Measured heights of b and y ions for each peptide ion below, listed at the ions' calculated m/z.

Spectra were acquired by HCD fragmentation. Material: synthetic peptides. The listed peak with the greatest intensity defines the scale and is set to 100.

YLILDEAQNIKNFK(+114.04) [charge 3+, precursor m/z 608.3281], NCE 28
261.156 35 y1
277.155 100 b2
390.239 25 b3
408.224 16 y2
439.248 2 y6²⁺
503.323 2 b4
522.267 12 y3
538.796 7 y8²⁺
603.317 6 y9²⁺
618.350 2 b5
650.362 39 y4
651.359 9 b11²⁺
660.831 34 y10²⁺
708.380 6 b12²⁺
717.373 66 y11²⁺
747.392 4 b6
763.446 16 y5
773.915 74 y12²⁺
818.429 3 b7
830.457 11 y13²⁺
877.489 30 y6
946.488 2 b8
1005.548 12 y7
1060.531 6 b9
1076.585 13 y8
1173.615 7 b10
1205.627 5 y9
1320.654 11 y10

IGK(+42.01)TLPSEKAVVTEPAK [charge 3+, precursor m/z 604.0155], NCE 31
147.113 11 y1
171.113 9 b2
218.150 1 y2
315.203 40 y3
341.218 28 b3
442.266 6 b4
444.245 2 y4
471.785 4 y9²⁺
534.308 5 b10²⁺
545.293 15 y5
555.350 5 b5
579.822 5 y11²⁺
628.348 100 y12²⁺
644.361 25 y6
684.890 36 y13²⁺
735.414 42 y14²⁺
743.430 17 y7
814.467 23 y8
820.467 26 y15²⁺
848.978 100 y16²⁺
942.562 7 y9
1071.604 2 y10
1158.636 6 y11
1166.678 2 b11
1255.689 39 y12
1368.773 2 y13
1469.821 2 y14

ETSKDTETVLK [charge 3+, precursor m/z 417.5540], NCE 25
147.113 25 y1
180.136 3 y3²⁺
230.660 14 y4²⁺
231.098 4 b2
260.197 45 y2
345.705 2 y6²⁺
359.265 29 y3
446.225 1 b4
460.313 100 y4
467.266 8 y8²⁺
510.782 34 y9²⁺
561.306 10 y10²⁺
589.356 22 y5
662.299 1 b6
690.403 3 y6
805.430 6 y7

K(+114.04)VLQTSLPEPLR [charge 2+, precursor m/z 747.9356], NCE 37
175.119 11 y1
342.214 13 b2
385.256 28 y3
455.298 14 b3
514.298 1 y4
583.356 2 b4
611.351 39 y5
724.435 11 y6
811.467 24 y7
884.520 1 b7
912.515 47 y8
1040.573 45 y9
1153.658 100 y10
1252.726 15 y11

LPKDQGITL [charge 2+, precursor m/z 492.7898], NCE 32
132.102 31 y1
211.144 7 b2
233.150 100 y2
320.177 2 b6²⁺
339.239 3 b3
376.719 2 b7²⁺
427.243 15 b8²⁺
436.248 17 y8²⁺
454.266 6 b4
531.314 1 y5
582.325 5 b5
639.346 76 b6
752.430 60 b7
774.436 14 y7
853.478 18 b8
871.488 34 y8

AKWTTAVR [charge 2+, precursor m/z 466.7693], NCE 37
175.119 15 y1
200.139 16 b2
274.187 2 y2
345.224 4 y3
386.219 7 b3
431.251 1 y7²⁺
446.272 15 y4
547.320 48 y5
733.399 100 y6

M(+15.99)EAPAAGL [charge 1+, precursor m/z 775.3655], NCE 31
189.123 5 y2
260.160 10 y3
277.085 40 b2
348.122 59 b3
428.250 100 y5
445.175 6 b4
499.287 17 y6
516.212 11 b5
587.249 13 b6